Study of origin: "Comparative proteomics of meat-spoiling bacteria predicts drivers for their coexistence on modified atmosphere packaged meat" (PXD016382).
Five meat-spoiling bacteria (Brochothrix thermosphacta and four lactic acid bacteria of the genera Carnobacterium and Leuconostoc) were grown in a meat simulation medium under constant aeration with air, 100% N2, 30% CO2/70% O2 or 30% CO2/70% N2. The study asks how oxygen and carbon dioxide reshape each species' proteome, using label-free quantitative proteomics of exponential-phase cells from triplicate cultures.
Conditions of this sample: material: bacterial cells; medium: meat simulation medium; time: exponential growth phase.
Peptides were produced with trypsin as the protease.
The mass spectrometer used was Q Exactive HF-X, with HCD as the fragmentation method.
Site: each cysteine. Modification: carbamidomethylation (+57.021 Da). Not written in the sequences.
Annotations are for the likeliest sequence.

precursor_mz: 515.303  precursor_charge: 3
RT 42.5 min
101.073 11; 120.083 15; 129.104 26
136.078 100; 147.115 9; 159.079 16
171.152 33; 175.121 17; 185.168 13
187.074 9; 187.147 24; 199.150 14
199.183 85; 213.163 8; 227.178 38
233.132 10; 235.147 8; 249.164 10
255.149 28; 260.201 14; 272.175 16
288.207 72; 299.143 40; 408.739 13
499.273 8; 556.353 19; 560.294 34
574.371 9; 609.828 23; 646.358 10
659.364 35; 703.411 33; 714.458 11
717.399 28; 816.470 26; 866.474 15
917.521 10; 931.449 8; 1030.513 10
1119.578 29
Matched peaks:
- 199.183: a2
- 288.207: y2
- 227.178: b2
- 659.364: y12++
- 560.294: y10++
- 1119.578: y10
- 717.399: y6
- 816.470: y7
- 609.828: y11++
- 175.121: y1
- 408.739: y7++
- 185.168: int IV-CO
- 646.358: y5
- 917.521: y8
- 213.163: int IV
Best candidate: IIVVSDTVAKDDLR
Confidence in the match: confident, 99%
Competing matches: -
PTMs: none
Chemical formula: C67H118N18O23
Matched intensity: 47%
Cleavages seen: 9 of 13
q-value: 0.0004
Precursor neutral mass: 1542.887 Da
Stretches of unproven order: S5-D6, K10-D12